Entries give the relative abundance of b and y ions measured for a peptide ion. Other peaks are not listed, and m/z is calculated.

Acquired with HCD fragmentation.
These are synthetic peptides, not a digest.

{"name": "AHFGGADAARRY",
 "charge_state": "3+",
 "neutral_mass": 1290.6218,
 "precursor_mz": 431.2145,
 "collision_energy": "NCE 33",
 "ms2": [[182.081, 4, "y1"], [209.103, 47, "b2"], [318.682, 37, "y5 2+"], [338.182, 1, "y2"], [356.172, 6, "b3"], [440.225, 4, "y8 2+"], [468.736, 39, "y9 2+"], [470.215, 1, "b5"], [542.270, 100, "y10 2+"], [610.800, 2, "y11 2+"], [636.358, 1, "y5"], [656.279, 1, "b7"]]}

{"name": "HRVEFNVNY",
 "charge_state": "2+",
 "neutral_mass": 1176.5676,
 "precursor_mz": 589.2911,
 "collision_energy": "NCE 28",
 "ms2": [[182.081, 18, "y1"], [294.167, 9, "b2"], [296.124, 37, "y2"], [335.177, 4, "b5 2+"], [392.198, 100, "b6 2+"], [393.236, 2, "b3"], [395.193, 3, "y3"], [441.733, 66, "b7 2+"], [498.754, 62, "b8 2+"], [522.278, 14, "b4"], [669.347, 15, "b5"], [783.390, 75, "b6"], [882.458, 77, "b7"], [996.501, 22, "b8"], [1040.516, 2, "y8"]]}

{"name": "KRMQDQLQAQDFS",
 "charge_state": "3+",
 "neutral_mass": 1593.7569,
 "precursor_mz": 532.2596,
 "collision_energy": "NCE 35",
 "ms2": [[106.050, 100, "y1"], [253.118, 60, "y2"], [285.203, 4, "b2"], [330.168, 7, "b5 2+"], [394.198, 11, "b6 2+"], [450.740, 24, "b7 2+"], [514.769, 42, "b8 2+"], [544.302, 6, "b4"], [550.287, 30, "b9 2+"], [614.317, 13, "b10 2+"], [659.329, 20, "b5"], [671.830, 54, "b11 2+"], [695.299, 18, "y6"], [745.364, 2, "b12 2+"], [787.388, 12, "b6"], [900.472, 14, "b7"], [1028.531, 8, "b8"], [1099.568, 4, "b9"]]}

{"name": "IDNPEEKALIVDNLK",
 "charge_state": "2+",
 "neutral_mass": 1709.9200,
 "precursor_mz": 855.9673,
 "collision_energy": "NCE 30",
 "ms2": [[147.113, 20, "y1"], [229.118, 15, "b2"], [260.197, 8, "y2"], [343.161, 23, "b3"], [374.240, 25, "y3"], [489.267, 26, "y4"], [562.303, 7, "b10 2+"], [569.257, 6, "b5"], [588.335, 32, "y5"], [669.351, 5, "b12 2+"], [684.890, 80, "y12 2+"], [698.299, 10, "b6"], [701.419, 21, "y6"], [741.912, 100, "y13 2+"], [799.425, 30, "y14 2+"], [814.503, 24, "y7"], [885.540, 33, "y8"], [1010.515, 21, "b9"], [1013.635, 32, "y9"], [1123.599, 15, "b10"], [1142.678, 20, "y10"], [1337.695, 8, "b12"], [1368.773, 24, "y12"]]}

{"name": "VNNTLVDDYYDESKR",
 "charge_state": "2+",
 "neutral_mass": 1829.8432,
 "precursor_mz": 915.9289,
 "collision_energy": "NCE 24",
 "ms2": [[175.119, 14, "y1"], [214.119, 29, "b2"], [429.209, 29, "b4"], [519.289, 29, "y4"], [542.293, 43, "b5"], [797.379, 14, "y6"], [809.373, 29, "y13 2+"], [866.395, 29, "y14 2+"], [960.442, 29, "y7"], [1075.469, 29, "y8"], [1190.496, 100, "y9"], [1289.564, 86, "y10"], [1402.649, 29, "y11"]]}